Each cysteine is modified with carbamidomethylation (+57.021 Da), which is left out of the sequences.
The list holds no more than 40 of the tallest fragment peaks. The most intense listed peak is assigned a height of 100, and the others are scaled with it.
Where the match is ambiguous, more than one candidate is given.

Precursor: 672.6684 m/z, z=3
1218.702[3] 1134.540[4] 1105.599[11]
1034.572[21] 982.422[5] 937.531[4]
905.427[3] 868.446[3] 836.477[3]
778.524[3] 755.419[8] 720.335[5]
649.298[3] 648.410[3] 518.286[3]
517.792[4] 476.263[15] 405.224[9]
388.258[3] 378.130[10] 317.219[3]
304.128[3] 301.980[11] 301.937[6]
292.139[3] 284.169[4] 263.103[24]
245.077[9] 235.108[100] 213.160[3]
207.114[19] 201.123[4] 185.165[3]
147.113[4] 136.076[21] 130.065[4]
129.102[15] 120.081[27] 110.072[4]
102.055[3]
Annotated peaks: immonium E at 102.055, immonium H at 110.072, immonium F at 120.081, y1-H2O at 129.102, y1 at 147.113, a2 at 235.108, int. DE at 245.077, b2 at 263.103, int. PGH at 292.139, y3 at 317.219, b3 at 378.130, y4 at 388.258, int. PGHL at 405.224, int. PGHLA at 476.263, y10 2+ at 517.792, y6 at 648.410, y15 2+ at 755.419, y8 at 836.477, y17-H2O 2+ at 868.446, y9 at 937.531, b9 at 982.422, y10 at 1034.572, y11 at 1105.599, y12 at 1218.702
Candidate sequences:
#1 DFDEPGHLAPTGMFLAGLK	0.99
Modified residues: none
Error: +0.6 ppm
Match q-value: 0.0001
Neutral mass: 2014.983 Da
Stretches of unproven order: D1-F2, P5-H7, G12-M13, F14-L15, G17-L18

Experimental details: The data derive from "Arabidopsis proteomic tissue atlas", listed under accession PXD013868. Organism: Arabidopsis thaliana. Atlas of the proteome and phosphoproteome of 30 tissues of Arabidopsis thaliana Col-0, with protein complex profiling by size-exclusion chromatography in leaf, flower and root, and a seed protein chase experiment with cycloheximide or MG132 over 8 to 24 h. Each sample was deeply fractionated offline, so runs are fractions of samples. Digested with trypsin. Mass spectrometer Q Exactive HF, fragmentation HCD.